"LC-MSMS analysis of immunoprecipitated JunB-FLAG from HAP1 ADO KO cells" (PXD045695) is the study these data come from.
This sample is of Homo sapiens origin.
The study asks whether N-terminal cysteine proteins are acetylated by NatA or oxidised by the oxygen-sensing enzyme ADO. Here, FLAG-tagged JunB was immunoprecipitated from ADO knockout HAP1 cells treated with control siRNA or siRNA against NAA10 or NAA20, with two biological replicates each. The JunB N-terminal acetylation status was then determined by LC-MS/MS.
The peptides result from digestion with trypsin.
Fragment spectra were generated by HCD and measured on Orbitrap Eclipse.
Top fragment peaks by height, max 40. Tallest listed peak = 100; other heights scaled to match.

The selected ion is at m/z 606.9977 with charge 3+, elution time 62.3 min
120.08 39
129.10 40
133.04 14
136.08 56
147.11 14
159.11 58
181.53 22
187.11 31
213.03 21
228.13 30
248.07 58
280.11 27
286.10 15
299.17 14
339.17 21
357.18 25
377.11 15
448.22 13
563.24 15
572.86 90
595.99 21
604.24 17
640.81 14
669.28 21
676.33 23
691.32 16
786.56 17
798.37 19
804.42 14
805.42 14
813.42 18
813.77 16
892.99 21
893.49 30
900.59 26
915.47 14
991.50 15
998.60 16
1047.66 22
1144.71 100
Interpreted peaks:
- 120.08: Imm-F
- 129.10: y1-H2O
- 133.04: Imm-C(cam)
- 147.11: y1
- 248.07: b2
- 299.17: NLA internal
- 339.17: ENL-H2O internal
- 357.18: ENL internal
- 377.11: b3
- 572.86: y10²⁺
- 604.24: b5
- 900.59: y8
- 1047.66: y9
- 1144.71: y10
Interpretation: SC[Carbamidomethyl]ENLAPFNTALKLLK
Est. probability: 0.90
Calculated mass: 1817.9710 Da
Precursor error: +0.2 ppm
Intensity explained: 46%
Bond coverage: 7 of 15
Protein: Aminoacyl tRNA synthase complex-interacting multifunctional protein 2 (AIMP2, Q13155)
Residues: 305-320
Organism: Homo sapiens
Order not shown by the fragments: S1-C2, N4-L5, N9-L15